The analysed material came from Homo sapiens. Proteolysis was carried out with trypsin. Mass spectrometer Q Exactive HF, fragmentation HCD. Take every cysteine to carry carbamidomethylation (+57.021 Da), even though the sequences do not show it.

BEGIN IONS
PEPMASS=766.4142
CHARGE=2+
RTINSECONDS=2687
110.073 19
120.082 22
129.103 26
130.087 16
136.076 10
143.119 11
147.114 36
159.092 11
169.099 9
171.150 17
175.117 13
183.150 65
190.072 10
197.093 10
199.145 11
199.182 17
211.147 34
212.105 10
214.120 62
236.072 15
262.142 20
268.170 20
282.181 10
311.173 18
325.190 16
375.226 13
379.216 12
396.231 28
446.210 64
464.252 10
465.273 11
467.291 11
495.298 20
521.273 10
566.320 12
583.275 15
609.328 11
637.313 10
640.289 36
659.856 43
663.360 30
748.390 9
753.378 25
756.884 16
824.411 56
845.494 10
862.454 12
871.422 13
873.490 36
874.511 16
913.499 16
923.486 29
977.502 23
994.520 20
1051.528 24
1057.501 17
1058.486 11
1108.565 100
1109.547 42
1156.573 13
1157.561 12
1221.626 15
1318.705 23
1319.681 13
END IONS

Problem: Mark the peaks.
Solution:
  110.073 Imm-H
  183.150 int PL-CO
  197.093 b2-NH3
  211.147 int PL
  212.105 int NP
  214.120 b2
  236.072 y2
  311.173 b3
  325.190 int NPL
  446.210 y4
  464.252 b5-NH3
  495.298 int PLGGAV
  521.273 b6-NH3
  583.275 y5
  640.289 y6
  659.856 y14 2+
  753.378 y7
  824.411 y8
  874.511 b10-H2O
  923.486 y9
  994.520 y10
  1108.565 y12
  1318.705 y14

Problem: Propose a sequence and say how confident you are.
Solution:
1. VNPLGGAVALGHPLGC	high

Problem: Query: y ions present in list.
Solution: y2, y4, y5, y6, y7, y8, y9, y10, y12 and y14.